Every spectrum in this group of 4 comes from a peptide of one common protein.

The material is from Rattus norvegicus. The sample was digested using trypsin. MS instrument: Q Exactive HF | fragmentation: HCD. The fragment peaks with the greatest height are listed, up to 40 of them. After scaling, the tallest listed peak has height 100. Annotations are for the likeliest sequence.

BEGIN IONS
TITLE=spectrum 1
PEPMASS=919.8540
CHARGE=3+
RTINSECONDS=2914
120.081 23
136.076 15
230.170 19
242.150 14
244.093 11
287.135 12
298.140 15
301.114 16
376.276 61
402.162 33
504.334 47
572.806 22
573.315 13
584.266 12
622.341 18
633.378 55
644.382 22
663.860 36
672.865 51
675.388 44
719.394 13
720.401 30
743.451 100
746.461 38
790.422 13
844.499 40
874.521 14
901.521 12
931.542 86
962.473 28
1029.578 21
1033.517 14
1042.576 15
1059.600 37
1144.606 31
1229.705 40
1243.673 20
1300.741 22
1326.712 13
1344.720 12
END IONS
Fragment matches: 230.17 (whole tag), 242.15 (internal LQ), 244.09 (internal QD), 287.14 (internal TGQ), 301.11 (internal GQD), 376.28 (y1), 402.16 (internal TGQD), 504.33 (y2), 633.38 (y3), 644.38 (b4), 743.45 (b5), 746.46 (y4), 844.50 (b6), 874.52 (y5), 901.52 (b7), 931.54 (y6), 1029.58 (b8), 1042.58 (y7-NH3), 1059.60 (y7), 1144.61 (b9), 1229.71 (y9), 1243.67 (b10), 1300.74 (y10), 1326.71 (b11-H2O), 1344.72 (b11)
Plausible peptides:
1. [TMT6plex]-LTEAVTGQDVTLAGLQGQLEQK[TMT6plex] (0.99)

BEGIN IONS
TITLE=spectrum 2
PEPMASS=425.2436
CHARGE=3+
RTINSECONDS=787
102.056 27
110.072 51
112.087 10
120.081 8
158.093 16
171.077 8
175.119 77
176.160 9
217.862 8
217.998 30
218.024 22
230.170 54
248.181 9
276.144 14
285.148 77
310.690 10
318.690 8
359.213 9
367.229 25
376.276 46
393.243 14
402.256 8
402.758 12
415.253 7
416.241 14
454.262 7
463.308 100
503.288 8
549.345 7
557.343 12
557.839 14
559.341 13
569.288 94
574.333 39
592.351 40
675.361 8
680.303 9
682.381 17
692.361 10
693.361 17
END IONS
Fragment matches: 102.06 (immonium E), 110.07 (immonium H), 230.17 (whole tag), 276.14 (b3-H2O^2), 285.15 (b3^2), 367.23 (b1), 376.28 (y1), 454.26 (b2), 463.31 (y2), 569.29 (b3), 592.35 (y3)
Plausible peptides:
1. [TMT6plex]-HSDLESK[TMT6plex] (0.99)

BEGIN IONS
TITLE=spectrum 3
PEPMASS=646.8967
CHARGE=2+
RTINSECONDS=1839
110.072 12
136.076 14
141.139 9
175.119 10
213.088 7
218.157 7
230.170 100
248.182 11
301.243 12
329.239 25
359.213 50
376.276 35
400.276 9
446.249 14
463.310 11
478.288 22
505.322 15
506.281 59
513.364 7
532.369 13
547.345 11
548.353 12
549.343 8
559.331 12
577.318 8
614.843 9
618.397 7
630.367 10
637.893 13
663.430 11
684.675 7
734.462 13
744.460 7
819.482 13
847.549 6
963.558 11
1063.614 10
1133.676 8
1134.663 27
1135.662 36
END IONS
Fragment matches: 230.17 (whole tag), 376.28 (y1), 446.25 (b2), 463.31 (y2), 559.33 (b3), 630.37 (b4), 637.89 (prec-H2O^2), 663.43 (y4), 734.46 (y5), 847.55 (y6)
Plausible peptides:
1. [TMT6plex]-SEIASLSK[TMT6plex] (0.98)

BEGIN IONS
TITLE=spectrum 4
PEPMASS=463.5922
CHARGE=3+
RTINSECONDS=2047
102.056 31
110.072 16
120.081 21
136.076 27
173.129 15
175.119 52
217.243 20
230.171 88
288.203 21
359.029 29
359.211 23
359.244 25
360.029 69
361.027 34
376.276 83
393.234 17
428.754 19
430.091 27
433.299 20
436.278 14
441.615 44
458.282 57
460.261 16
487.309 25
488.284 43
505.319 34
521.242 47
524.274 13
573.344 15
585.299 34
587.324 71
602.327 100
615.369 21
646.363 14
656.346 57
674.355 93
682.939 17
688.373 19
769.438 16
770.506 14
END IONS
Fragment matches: 102.06 (immonium E), 175.12 (y1), 230.17 (whole tag), 288.20 (y2), 359.21 (b1), 359.24 (y3), 458.28 (b2), 488.28 (y4), 585.30 (y5-NH3), 587.32 (b3), 602.33 (y5), 646.36 (a4), 656.35 (b4-H2O), 674.36 (b4), 769.44 (b5-H2O)
Plausible peptides:
1. [TMT6plex]-EVESLNEALR (0.99)

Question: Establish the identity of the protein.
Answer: Golgin subfamily A member 4 (Golga4, Q5U4E6).